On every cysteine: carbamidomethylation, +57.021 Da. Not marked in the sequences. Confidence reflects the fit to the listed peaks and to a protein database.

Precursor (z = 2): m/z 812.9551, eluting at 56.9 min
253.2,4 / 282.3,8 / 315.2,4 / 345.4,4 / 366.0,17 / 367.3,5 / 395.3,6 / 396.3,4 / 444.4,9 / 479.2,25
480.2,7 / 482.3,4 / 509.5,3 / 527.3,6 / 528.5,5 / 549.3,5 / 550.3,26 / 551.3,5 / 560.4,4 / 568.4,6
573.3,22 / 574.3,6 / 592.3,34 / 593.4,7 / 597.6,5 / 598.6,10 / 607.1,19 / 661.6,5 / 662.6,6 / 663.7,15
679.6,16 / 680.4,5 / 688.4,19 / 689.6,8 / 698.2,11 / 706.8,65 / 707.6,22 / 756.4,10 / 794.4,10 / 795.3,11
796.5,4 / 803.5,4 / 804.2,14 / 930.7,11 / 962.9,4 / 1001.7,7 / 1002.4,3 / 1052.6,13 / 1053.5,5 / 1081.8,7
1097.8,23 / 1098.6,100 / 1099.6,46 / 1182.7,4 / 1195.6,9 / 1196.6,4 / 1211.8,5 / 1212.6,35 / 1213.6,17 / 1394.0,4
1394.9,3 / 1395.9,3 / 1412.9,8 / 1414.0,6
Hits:
1. IVSINPANKN(deam)EVIGR (confidence 98%)
Mods: deamidation on N10 | Elemental formula: C70H121N21O23 | Intensity explained: 60% | Source protein: 1-pyrroline-5-carboxylate dehydrogenase (rocA, A0A7V9ZA40)
Ions assigned: 444.4 y4+ | 573.3 y5+ | 688.4 y6+ | 930.7 y8+ | 1098.6 y10+ | 550.3 y10++ | 1212.6 y11+ | 607.1 y11++ | 663.7 y12++ | 1412.9 y13+ | 706.8 y13++ | 756.4 y14++ | 527.3 b5+ | 1052.6 b10+ | 1195.6 y11-NH3+ | 282.3 b3-H2O+ | 395.3 b4-H2O+ | 804.2 parent-H2O++ | 574.3 y5+ isotope | 1053.5 b10+ isotope | 1099.6 y10+ isotope | 1196.6 y11-NH3+ isotope | 1213.6 y11+ isotope | 1414.0 y13+ isotope

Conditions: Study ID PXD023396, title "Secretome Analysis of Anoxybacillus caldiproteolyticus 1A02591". Species sampled: Thermaerobacillus caldiproteolyticus. Secreted proteases of a thermophilic deep-sea hydrothermal vent bacterium were surveyed to understand its role in organic nitrogen degradation. The strain was grown in casein medium and the culture supernatant proteome was analysed in a single run. Recorded for this sample: strain: 1A02591; material: culture supernatant (secretome); medium: casein medium (0.3% casein, 0.2% yeast extract, artificial seawater, pH 7.5); time: 12 h growth at 55°C; extract: TCA/acetone precipitated proteins, trypsin digest; genome: JAEILW000000000. The digestion used trypsin. Spectra were acquired by CID fragmentation; the instrument was LTQ Orbitrap Elite. Expect fragment mass errors of up to 0.5 m/z.